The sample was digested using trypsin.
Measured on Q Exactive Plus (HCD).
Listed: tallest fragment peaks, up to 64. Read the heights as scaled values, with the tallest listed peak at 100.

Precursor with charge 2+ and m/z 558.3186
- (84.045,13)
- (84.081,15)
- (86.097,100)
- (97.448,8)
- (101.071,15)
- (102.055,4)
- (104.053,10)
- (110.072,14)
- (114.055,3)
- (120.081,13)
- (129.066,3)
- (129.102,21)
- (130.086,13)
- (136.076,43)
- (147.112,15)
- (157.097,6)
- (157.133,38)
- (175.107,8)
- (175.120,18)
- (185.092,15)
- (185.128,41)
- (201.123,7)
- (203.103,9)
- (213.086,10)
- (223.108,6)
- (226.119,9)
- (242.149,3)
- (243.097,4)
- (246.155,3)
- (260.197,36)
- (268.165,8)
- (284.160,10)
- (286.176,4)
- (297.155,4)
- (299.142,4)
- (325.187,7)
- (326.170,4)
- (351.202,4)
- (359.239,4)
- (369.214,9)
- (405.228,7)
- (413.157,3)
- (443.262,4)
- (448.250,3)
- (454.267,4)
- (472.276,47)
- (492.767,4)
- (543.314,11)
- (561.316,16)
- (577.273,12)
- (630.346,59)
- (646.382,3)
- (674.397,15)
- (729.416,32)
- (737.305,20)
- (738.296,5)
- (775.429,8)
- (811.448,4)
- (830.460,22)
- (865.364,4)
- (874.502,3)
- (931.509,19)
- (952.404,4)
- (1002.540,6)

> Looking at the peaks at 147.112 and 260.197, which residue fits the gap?
The residue matching the gap of 113.085 is leucine or isoleucine (L/I), residue mass 113.084.

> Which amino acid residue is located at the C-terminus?
Lysine, i.e. K.

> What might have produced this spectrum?
LATTVSAPDLK [firm, 99%]

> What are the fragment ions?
[(84.081, "immonium K-NH3"), (86.097, "immonium L/I"), (129.102, "y1-H2O"), (130.086, "y1-NH3"), (147.112, "y1"), (157.133, "a2"), (175.107, "internal TT-CO"), (185.092, "internal PD-CO"), (185.128, "b2"), (201.123, "internal TV"), (203.103, "internal TT"), (213.086, "internal PD"), (260.197, "y2"), (268.165, "b3-H2O"), (286.176, "b3"), (326.170, "internal PDL"), (369.214, "b4-H2O"), (454.267, "y4-H2O"), (472.276, "y4"), (492.767, "y10-H2O 2+"), (543.314, "y5"), (630.346, "y6"), (729.416, "y7"), (830.460, "y8"), (931.509, "y9"), (1002.540, "y10")]

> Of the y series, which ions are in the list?
y1, y2, y4, y5, y6, y7, y8, y9 and y10.

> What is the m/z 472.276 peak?
m/z 472.276: y4, the last 4 residues (PDLK), charge 1+.

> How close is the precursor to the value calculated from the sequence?
The theoretical m/z is 558.3190, which gives an error of -0.7 ppm.